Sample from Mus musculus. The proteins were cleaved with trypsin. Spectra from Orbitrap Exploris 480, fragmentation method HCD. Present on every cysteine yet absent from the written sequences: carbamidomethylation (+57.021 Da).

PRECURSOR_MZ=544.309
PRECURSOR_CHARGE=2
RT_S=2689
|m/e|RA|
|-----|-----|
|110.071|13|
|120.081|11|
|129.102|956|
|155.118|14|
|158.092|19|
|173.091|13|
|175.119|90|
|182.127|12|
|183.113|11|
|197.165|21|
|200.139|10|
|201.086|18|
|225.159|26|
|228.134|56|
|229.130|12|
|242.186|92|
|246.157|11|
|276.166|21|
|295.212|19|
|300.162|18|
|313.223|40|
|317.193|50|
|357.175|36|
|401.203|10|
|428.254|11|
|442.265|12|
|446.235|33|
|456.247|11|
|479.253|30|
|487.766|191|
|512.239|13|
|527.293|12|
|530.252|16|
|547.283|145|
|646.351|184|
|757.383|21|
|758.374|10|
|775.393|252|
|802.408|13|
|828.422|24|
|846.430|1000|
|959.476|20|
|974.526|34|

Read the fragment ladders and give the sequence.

At charge 2+, a precursor m/z of 544.309 gives a neutral mass of 1086.603 Da.

With water plus a proton (19.018) as the starting point, the y ladder from the C-terminus reads:
y1 175.119: +156.101 = R
y2 246.157: +71.038 = A
y3 317.193: +71.036 = A
y4 446.235: +129.042 = E
y5 547.283: +101.048 = T
y6 646.351: +99.068 = V
y7 775.393: +129.042 = E
y8 846.430: +71.037 = A
y9 974.526: +128.096 = K
Subtracting the last y ion from MH+: 113.08 = L/I

b-ion ladder, read starting at the N-terminus, from a single proton (1.007):
b2 242.186: +241.179 = a gap (could be K + L/I, in either order)
b3 313.223: +71.037 = A
b4 442.265: +129.042 = E

Calculated mass 1086.603 Da; matched peptide LKAEVTEAAR. The ladders do not distinguish L from I.

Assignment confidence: confident, 99%
Interpreted peaks:
  158.092 y(1)-NH3+
  173.091 int(AE-CO)
  175.119 y(1)+
  200.139 int(KA)
  201.086 int(AE)
  225.159 b(2)-NH3+
  229.130 y(2)-NH3+
  242.186 b(2)+
  246.157 y(2)+
  295.212 b(3)-H2O+
  300.162 y(3)-NH3+
  313.223 b(3)+
  317.193 y(3)+
  401.203 int(AEVT)
  442.265 b(4)+
  446.235 y(4)+
  479.253 y(9)-NH3++
  487.766 y(9)++
  530.252 y(5)-NH3+
  547.283 y(5)+
  646.351 y(6)+
  757.383 y(7)-H2O+
  758.374 y(7)-NH3+
  775.393 y(7)+
  828.422 y(8)-H2O+
  846.430 y(8)+
  974.526 y(9)+